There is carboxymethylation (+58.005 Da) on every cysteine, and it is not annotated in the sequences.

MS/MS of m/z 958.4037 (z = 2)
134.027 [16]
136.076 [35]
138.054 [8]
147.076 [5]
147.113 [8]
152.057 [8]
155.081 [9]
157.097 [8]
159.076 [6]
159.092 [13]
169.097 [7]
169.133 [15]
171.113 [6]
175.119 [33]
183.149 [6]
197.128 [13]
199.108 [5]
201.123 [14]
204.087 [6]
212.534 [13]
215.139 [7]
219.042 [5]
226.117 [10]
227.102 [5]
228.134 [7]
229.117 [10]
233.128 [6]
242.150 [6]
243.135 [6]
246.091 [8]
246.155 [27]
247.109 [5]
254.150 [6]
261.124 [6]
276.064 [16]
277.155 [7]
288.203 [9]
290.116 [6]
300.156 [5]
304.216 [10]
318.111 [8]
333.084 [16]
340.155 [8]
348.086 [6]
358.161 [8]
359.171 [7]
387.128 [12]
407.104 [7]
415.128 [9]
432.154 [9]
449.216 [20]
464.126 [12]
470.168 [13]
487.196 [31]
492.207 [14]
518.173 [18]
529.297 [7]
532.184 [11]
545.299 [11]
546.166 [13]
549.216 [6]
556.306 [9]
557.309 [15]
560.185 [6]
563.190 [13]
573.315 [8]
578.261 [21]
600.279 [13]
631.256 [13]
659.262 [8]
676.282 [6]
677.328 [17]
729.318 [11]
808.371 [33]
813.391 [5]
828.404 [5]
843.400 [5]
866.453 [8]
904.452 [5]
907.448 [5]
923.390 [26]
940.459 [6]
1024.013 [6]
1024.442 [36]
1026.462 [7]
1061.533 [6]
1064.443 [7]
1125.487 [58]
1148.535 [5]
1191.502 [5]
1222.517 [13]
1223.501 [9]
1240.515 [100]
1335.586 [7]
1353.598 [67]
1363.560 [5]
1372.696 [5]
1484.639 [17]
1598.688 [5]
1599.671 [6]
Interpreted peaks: y1 +R (175.119); y2 +L (288.203); y3 +C (449.216); y4 +E (578.261); y5 +V (677.328); y6 +M (808.371); y7 +D (923.390); y8 +T (1024.442); y9 +T (1125.487); y10 +D (1240.515); y11 +L (1353.598); y12 +M (1484.639); y13 +N (1598.688); b2 +VG (157.097); b3 +C (318.111); b4 +N (432.154); b5 +M (563.190); b6 +L (676.282); y10-NH3 (1223.501); y11-H2O (1335.586); b4-NH3 (415.128); b5-NH3 (546.166); a3 (290.116); internal LD-CO (201.123); internal GC (219.042); internal LD (229.117); internal NM (246.091); internal CN (276.064); internal GCN (333.084); internal NML (359.171); internal CNM (407.104); internal GCNM (464.126)
Proposed sequence: VGCNMLDTTDMVECLR
Confidence: 99%
Elemental formula: C75H126N20O30S4
Theoretical neutral mass: 1914.7832 Da
Explained intensity: 50%
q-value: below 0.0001

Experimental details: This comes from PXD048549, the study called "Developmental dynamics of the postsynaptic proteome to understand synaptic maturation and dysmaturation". Species in the dataset: Callithrix jacchus and Mus musculus. Recorded for this sample: health: normal; time: adult; extract: postsynaptic density fraction. Digestion enzyme: trypsin. Data were collected with HCD fragmentation on Q Exactive HF-X.